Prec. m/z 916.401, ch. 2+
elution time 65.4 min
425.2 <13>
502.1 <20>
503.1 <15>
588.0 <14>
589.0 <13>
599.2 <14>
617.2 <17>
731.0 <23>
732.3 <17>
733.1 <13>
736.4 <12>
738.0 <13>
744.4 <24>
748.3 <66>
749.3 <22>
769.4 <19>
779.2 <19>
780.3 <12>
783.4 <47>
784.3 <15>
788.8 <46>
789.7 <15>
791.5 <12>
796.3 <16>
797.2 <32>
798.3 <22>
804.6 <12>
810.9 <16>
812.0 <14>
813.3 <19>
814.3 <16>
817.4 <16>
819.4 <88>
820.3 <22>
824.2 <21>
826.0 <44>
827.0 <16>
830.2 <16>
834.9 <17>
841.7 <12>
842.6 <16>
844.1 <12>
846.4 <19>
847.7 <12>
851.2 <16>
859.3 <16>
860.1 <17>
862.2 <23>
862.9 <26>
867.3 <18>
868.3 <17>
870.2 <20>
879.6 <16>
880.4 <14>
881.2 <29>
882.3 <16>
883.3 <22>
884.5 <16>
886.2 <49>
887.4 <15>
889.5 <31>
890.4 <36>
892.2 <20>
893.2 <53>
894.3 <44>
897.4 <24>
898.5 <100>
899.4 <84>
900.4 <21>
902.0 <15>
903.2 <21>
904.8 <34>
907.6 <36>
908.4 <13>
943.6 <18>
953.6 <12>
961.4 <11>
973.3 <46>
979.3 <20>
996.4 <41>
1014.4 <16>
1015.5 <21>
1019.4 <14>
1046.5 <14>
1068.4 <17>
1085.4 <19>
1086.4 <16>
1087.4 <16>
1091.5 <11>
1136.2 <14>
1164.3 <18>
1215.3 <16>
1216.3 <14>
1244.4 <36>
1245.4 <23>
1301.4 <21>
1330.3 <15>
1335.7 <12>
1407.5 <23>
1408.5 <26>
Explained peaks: 425.2 y3 +WGY, 588.0 y4 +Y, 973.3 y7 +RND, 1215.3 y9 +EI, 1330.3 y10 +D, 502.1 b4, 617.2 b5 +D, 859.3 b7 +EI, 1015.5 b8 +R, 1244.4 b10 +ND, 1407.5 b11 +Y, 826.0 b13^2 +WG, 599.2 b5-H2O or y9-H2O^2, 797.2 b12^2 or y12^2, 907.6 precursor-H2O^2, 1216.3 y9 isotope, 1245.4 b10 isotope
Top candidate: [Gln->pyro-Glu]-QKFDDEIRNDYWGY (prob. 99%)
Explained intensity: 17%

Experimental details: Cleavage enzyme: trypsin. Precursors were fragmented using CID. The fragment scans are low resolution (about ±0.5 m/z).